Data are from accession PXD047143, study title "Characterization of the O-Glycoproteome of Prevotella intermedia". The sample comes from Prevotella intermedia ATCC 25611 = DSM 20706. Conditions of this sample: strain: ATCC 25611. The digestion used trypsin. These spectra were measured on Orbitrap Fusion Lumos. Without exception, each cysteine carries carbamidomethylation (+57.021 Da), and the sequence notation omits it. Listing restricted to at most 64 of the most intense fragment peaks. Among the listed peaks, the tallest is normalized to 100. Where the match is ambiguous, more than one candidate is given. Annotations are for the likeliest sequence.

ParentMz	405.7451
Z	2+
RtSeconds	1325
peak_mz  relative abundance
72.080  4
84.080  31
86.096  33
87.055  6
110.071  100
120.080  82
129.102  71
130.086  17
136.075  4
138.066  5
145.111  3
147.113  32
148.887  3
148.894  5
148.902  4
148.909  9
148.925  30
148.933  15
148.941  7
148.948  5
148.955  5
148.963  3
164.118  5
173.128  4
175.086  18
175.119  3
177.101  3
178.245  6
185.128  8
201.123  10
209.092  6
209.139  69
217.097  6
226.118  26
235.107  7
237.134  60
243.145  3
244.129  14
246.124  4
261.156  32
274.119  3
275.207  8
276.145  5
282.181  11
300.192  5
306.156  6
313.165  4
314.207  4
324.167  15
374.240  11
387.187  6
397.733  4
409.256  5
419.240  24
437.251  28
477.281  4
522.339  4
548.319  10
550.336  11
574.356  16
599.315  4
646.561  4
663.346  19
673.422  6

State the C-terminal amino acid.
Lysine, K.

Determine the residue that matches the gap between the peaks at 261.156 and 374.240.
A difference of 113.084 is observed; it matches leucine or isoleucine (L/I), residue mass 113.084.

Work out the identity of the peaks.
110.071 -> imm H | 129.102 -> y1-H2O+ | 209.139 -> a2+ | 237.134 -> b2+ | 86.096 -> imm L/I | 261.156 -> y2+ | 147.113 -> y1+ | 84.080 -> imm K-NH3 | 437.251 -> b4+ | 419.240 -> b4-H2O+ | 130.086 -> y1-NH3+ | 574.356 -> y5+ | 324.167 -> b3+ | 244.129 -> y2-NH3+ | 282.181 -> VSL-H2O internal | 550.336 -> b5+ | 374.240 -> y3+ | 201.123 -> SL internal | 306.156 -> b3-H2O+ | 87.055 -> imm N | 673.422 -> y6+ | 300.192 -> VSL internal | 409.256 -> a4+ | 173.128 -> SL-CO internal | 314.207 -> SLI internal | 72.080 -> imm V | 522.339 -> a5+ | 243.145 -> y2-H2O+

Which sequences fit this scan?
HVSLINK 0.99

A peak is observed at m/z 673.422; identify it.
Peak at m/z 673.422, assigned y6+: the last 6 residues (VSLINK), charge 1+.

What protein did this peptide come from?
Lipocalin-like domain-containing protein (CLI71_04135, A0A2A6EGU0), residues 61 to 67 (not unique: other genes encoding it, 4).

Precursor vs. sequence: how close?
The expected m/z is 405.7452, making the error -0.4 ppm.